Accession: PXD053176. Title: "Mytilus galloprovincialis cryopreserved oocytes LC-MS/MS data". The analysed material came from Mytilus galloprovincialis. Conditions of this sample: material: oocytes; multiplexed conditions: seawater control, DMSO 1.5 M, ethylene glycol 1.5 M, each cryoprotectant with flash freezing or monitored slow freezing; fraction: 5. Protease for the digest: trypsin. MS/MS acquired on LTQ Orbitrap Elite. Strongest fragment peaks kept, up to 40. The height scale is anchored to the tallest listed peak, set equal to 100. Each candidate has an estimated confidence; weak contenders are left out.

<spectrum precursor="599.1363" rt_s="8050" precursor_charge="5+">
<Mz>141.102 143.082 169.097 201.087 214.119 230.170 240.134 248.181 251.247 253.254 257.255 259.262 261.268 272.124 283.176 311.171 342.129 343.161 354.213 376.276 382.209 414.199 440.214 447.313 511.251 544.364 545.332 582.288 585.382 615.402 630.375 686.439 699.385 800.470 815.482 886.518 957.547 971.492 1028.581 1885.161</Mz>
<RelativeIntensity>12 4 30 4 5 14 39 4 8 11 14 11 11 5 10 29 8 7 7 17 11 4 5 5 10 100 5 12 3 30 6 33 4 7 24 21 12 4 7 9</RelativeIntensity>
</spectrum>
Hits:
* [+229.1629]-ELITNISSGVGAAPAGGAPAAAAEAAPAK[+229.1629], probable, 90%
Modified residues: a TMT 6/10/11-plex tag on the N-terminus and a TMT 6/10/11-plex tag on K29; Calculated monoisotopic mass: 2990.6442 Da; Error: +0.3 ppm; Bonds covered: 9 of 28; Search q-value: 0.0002; Source protein: Large ribosomal subunit protein P1 (MGAL_10B003333, A0A8B6BTE6); Residues: 58-86; Residues the ladder does not order: E1-I3, T4-N5, I6-A21, E24-A25
What each peak is: 141.102 [int. AP-CO], 143.082 [int. AA], 169.097 [int. AP], 201.087 [int. AE], 214.119 [int. GVG], 230.170 [cleaved tag], 240.134 [int. AAP], 272.124 [int. AAE], 311.171 [int. AAPA], 343.161 [int. AAAE], 376.276 [y1], 382.209 [int. PAAAA], 447.313 [y2], 511.251 [int. PAAAAE], 544.364 [y3], 585.382 [b3], 615.402 [y4], 800.470 [b5], 815.482 [y6], 886.518 [y7], 957.547 [y8]